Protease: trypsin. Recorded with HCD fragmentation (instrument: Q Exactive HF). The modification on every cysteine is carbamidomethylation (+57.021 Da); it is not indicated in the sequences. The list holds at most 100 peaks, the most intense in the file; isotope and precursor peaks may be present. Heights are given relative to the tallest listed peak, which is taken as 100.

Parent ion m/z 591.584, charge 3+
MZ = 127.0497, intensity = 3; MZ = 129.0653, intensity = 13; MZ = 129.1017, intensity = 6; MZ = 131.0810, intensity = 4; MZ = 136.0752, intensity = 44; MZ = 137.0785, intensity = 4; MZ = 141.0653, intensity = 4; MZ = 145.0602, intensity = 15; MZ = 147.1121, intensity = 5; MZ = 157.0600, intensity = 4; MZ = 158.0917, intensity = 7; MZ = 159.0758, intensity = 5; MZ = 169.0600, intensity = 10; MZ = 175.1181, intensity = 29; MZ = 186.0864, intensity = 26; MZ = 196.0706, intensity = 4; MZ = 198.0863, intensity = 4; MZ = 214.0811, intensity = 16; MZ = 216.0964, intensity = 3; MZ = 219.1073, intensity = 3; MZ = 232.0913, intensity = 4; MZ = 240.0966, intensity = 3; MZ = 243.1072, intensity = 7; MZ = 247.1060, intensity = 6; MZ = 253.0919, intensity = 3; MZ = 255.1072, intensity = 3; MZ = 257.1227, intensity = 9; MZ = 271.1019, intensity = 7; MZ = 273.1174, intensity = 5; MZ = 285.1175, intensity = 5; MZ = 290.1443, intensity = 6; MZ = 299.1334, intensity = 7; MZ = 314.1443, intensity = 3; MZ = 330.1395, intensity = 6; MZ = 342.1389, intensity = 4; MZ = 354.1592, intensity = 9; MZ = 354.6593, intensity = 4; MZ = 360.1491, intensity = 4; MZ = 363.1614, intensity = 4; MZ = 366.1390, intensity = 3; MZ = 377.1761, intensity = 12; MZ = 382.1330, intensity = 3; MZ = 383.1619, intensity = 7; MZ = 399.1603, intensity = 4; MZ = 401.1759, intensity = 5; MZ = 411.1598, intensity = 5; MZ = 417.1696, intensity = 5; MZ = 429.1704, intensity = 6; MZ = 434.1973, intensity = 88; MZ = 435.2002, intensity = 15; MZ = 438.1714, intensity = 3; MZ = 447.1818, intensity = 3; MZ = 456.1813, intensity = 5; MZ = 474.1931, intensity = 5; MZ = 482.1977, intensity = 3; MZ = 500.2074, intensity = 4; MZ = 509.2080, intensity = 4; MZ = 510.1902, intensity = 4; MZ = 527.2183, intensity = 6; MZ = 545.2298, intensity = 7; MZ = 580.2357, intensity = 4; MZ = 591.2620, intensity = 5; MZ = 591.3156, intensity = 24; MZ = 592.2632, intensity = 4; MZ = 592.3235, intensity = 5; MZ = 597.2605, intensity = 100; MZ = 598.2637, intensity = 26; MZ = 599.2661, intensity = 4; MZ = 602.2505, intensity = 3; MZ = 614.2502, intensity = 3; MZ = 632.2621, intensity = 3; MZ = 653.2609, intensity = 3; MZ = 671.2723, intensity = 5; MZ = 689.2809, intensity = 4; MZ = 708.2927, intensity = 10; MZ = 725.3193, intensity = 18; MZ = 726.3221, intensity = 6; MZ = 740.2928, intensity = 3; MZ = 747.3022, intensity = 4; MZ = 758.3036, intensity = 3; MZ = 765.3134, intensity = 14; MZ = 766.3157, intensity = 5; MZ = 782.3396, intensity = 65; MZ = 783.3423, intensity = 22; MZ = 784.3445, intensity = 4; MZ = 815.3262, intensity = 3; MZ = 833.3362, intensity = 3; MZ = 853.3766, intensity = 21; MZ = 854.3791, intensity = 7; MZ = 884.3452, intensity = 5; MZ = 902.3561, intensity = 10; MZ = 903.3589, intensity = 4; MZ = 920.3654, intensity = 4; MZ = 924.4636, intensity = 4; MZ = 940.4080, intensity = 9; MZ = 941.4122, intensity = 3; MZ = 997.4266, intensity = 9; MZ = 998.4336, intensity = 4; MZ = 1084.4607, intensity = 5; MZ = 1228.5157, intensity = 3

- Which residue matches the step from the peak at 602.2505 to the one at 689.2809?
  Here the gap is 87.0304, a match for serine (S) with its residue mass of 87.0320.

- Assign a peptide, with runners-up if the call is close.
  {"GSSGGQAGSSGSAGQYGSDR": "99%"}

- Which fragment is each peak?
  597.2605,y5
434.1973,y4
782.3396,y7
136.0752,immonium Y
175.1181,y1
186.0864,int GQ
598.2637,y5 M+1
783.3423,y7 M+1
853.3766,y8
725.3193,y6
214.0811,b3-H2O
145.0602,b2
435.2002,y4 M+1
765.3134,y7-NH3
129.0653,int AG
377.1761,y3
902.3561,b12-H2O
708.2927,y6-NH3
354.1592,y6-H2O++
257.1227,int GQA
940.4080,y9
997.4266,y10
158.0917,y1-NH3
271.1019,b4-H2O
299.1334,y5++
243.1072,int GGQ
854.3791,y8 M+1
383.1619,y7-NH3++
545.2298,b7
527.2183,b7-H2O
726.3221,y6 M+1
290.1443,y2
330.1395,int SGGQ
417.1696,y4-NH3
273.1174,y2-NH3
766.3157,y7-NH3 M+1
671.2723,b9-H2O
1084.4607,y11
159.0758,int SA
456.1813,b6-H2O
474.1931,b6
689.2809,b9
198.0863,int AGS-H2O
903.3589,b12-H2O M+1
998.4336,y10 M+1
784.3445,y7 M+2
131.0810,int SA-CO
920.3654,b12
141.0653,int SA-H2O
599.2661,y5 M+2
580.2357,y5-NH3
232.0913,b3
354.6593,y6-H2O++ M+1
137.0785,immonium Y M+1
360.1491,y3-NH3
363.1614,y6++
758.3036,b10-H2O
941.4122,y9 M+1
216.0964,int AGS
833.3362,b11
602.2505,b8
815.3262,b11-H2O
1228.5157,y13
127.0497,b2-H2O
314.1443,int GGQA

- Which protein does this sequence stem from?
  Myozenin-1 (Myoz1, Q9JK37), residues 110 to 129.

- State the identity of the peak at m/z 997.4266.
  The signal at m/z 997.4266 is annotated y10: the last 10 residues (GSAGQYGSDR), charge 1+.